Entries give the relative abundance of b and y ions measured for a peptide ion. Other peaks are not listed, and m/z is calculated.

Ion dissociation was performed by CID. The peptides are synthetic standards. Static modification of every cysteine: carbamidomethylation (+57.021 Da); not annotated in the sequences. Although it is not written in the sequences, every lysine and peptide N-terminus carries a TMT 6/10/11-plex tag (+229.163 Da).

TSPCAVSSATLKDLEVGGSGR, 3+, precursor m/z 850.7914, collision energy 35
mz[266.646]=1 y6^2;
mz[331.218]=5 b1;
mz[376.194]=6 y4;
mz[418.250]=12 b2;
mz[433.215]=11 y5;
mz[515.303]=2 b3;
mz[532.284]=27 y6;
mz[623.851]=4 y10^2;
mz[661.326]=8 y7;
mz[675.333]=4 b4;
mz[680.393]=5 y11^2;
mz[730.917]=6 y12^2;
mz[746.370]=15 b5;
mz[766.436]=6 y13^2;
mz[774.410]=51 y8;
mz[809.952]=8 y14^2;
mz[831.468]=32 b12^2;
mz[853.468]=2 y15^2;
mz[889.437]=100 y9;
mz[903.002]=9 y16^2;
mz[932.471]=5 b7;
mz[938.521]=6 y17^2;
mz[945.524]=11 b14^2;
mz[1010.045]=24 b15^2;
mz[1018.536]=5 y18^2;
mz[1019.503]=2 b8;
mz[1059.579]=14 b16^2;
mz[1067.062]=43 y19^2;
mz[1088.090]=5 b17^2;
mz[1090.540]=8 b9;
mz[1110.578]=30 y20^2;
mz[1116.601]=2 b18^2;
mz[1160.117]=1 b19^2;
mz[1188.628]=22 b20^2;
mz[1191.588]=2 b10;
mz[1246.695]=5 y10;
mz[1304.672]=2 b11;
mz[1359.779]=6 y11;
mz[1460.827]=2 y12;
mz[1618.896]=2 y14;
mz[1705.928]=2 y15

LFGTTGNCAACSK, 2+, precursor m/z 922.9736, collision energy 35
mz[343.254]=66 b1;
mz[376.276]=30 y1;
mz[463.308]=48 y2;
mz[490.323]=59 b2;
mz[547.344]=38 b3;
mz[548.758]=10 y8^2;
mz[599.281]=2 y9^2;
mz[623.338]=69 y3;
mz[648.392]=52 b4;
mz[649.805]=17 y10^2;
mz[678.316]=2 y11^2;
mz[694.376]=63 y4;
mz[749.440]=47 b5;
mz[751.850]=20 y12^2;
mz[765.413]=51 y5;
mz[806.461]=21 b6;
mz[925.443]=2 y6;
mz[1039.486]=26 y7;
mz[1080.535]=25 b8;
mz[1096.508]=75 y8;
mz[1151.572]=30 b9;
mz[1197.555]=65 y9;
mz[1222.609]=39 b10;
mz[1298.603]=29 y10;
mz[1355.625]=100 y11;
mz[1382.639]=23 b11;
mz[1469.672]=15 b12;
mz[1502.693]=98 y12

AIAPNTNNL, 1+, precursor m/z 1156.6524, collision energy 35
mz[414.291]=42 b2;
mz[461.235]=3 y4;
mz[485.328]=100 b3;
mz[575.278]=2 y5;
mz[582.381]=2 b4;
mz[672.331]=79 y6;
mz[696.424]=20 b5;
mz[743.368]=42 y7;
mz[797.472]=22 b6;
mz[856.452]=8 y8;
mz[911.515]=38 b7;
mz[1025.558]=62 b8

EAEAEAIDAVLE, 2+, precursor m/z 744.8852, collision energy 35
mz[261.145]=31 y2;
mz[360.213]=15 y3;
mz[546.277]=23 y5;
mz[559.292]=15 b3;
mz[630.330]=38 b4;
mz[659.361]=31 y6;
mz[730.398]=38 y7;
mz[759.372]=23 b5;
mz[830.409]=31 b6;
mz[930.478]=8 y9;
mz[943.493]=54 b7;
mz[1058.520]=15 b8;
mz[1059.520]=8 y10;
mz[1129.557]=38 b9;
mz[1130.558]=23 y11;
mz[1228.626]=100 b10

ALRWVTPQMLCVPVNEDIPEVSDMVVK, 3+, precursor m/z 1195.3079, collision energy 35
mz[376.276]=15 y1;
mz[414.291]=2 b2;
mz[475.344]=8 y2;
mz[503.794]=2 y7^2;
mz[527.324]=2 b7^2;
mz[568.315]=2 y8^2;
mz[570.393]=6 b3;
mz[574.413]=4 y3;
mz[591.353]=6 b8^2;
mz[616.842]=4 y9^2;
mz[656.873]=17 b9^2;
mz[673.384]=6 y10^2;
mz[705.453]=17 y4;
mz[713.416]=10 b10^2;
mz[730.897]=4 y11^2;
mz[756.472]=4 b4;
mz[793.431]=46 b11^2;
mz[795.418]=6 y12^2;
mz[820.480]=8 y5;
mz[842.965]=21 b12^2;
mz[852.440]=6 y13^2;
mz[855.540]=12 b5;
mz[891.491]=6 b13^2;
mz[901.974]=8 y14^2;
mz[907.512]=23 y6;
mz[941.026]=12 b14^2;
mz[950.500]=17 y15^2;
mz[956.588]=23 b6;
mz[998.047]=15 b15^2;
mz[1000.035]=6 y16^2;
mz[1006.580]=25 y7;
mz[1053.641]=8 b7;
mz[1062.568]=21 b16^2;
mz[1120.082]=62 b17^2;
mz[1135.623]=12 y8;
mz[1136.592]=12 y18^2;
mz[1176.624]=23 b18^2;
mz[1181.699]=6 b8;
mz[1202.112]=4 y19^2;
mz[1225.150]=6 b19^2;
mz[1232.676]=100 y9;
mz[1266.141]=8 y20^2;
mz[1289.672]=12 b20^2;
mz[1312.740]=12 b9;
mz[1314.668]=8 y21^2;
mz[1339.206]=8 b21^2;
mz[1345.760]=23 y10;
mz[1365.192]=4 y22^2;
mz[1382.722]=6 b22^2;
mz[1414.726]=4 y23^2;
mz[1425.824]=12 b10;
mz[1440.235]=6 b23^2;
mz[1460.787]=15 y11;
mz[1505.755]=8 b24^2;
mz[1507.766]=6 y24^2;
mz[1555.290]=4 b25^2;
mz[1585.854]=10 b11;
mz[1589.829]=6 y12;
mz[1604.824]=15 b26^2;
mz[1642.358]=4 y26^2;
mz[1684.923]=33 b12;
mz[1703.872]=2 y13;
mz[1802.941]=4 y14;
mz[1899.994]=15 y15